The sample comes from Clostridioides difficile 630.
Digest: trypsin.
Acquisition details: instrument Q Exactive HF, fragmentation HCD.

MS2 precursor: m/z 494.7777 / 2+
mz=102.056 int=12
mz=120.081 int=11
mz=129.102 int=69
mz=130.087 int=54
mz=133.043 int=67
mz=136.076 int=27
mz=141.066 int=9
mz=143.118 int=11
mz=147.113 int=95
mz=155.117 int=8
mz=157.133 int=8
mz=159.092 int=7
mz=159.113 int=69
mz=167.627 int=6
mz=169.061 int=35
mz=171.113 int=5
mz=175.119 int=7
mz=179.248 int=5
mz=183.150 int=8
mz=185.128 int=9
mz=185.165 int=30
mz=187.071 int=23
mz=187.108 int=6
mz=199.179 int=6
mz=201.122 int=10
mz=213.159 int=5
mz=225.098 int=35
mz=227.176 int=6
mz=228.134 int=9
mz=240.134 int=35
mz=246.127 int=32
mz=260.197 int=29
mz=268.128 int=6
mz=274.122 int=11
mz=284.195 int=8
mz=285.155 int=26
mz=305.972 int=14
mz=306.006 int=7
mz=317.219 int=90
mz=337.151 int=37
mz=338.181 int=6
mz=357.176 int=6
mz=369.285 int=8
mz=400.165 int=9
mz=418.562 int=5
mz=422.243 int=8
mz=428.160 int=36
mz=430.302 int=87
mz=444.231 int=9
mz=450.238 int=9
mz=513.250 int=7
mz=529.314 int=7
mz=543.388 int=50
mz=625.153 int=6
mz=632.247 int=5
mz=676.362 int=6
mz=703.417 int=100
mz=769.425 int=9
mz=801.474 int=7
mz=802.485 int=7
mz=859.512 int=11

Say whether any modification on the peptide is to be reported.
Yes - carbamidomethylation on C4.

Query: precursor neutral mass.
The m/z less the proton mass (1.00728), all multiplied by 2, is 987.541 Da.

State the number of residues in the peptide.
Its length is 9 residues.

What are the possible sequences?
EGVC(+57.02)ILGIK
Conf.: almost certain
Next best: none

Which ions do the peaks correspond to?
* 102.056 = a1
* 129.102 = y1-H2O
* 130.087 = y1-NH3
* 133.043 = imm C(cam)
* 143.118 = internal LG-CO
* 147.113 = y1
* 169.061 = b2-H2O
* 171.113 = internal LG
* 187.071 = b2
* 199.179 = internal IL-CO
* 227.176 = internal IL
* 246.127 = internal C(+57.02)I-CO
* 260.197 = y2
* 268.128 = b3-H2O
* 274.122 = internal C(+57.02)I
* 284.195 = internal ILG
* 317.219 = y3
* 428.160 = b4-H2O
* 430.302 = y4
* 444.231 = internal C(+57.02)ILG
* 543.388 = y5
* 703.417 = y6
* 802.485 = y7
* 859.512 = y8

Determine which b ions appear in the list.
b2.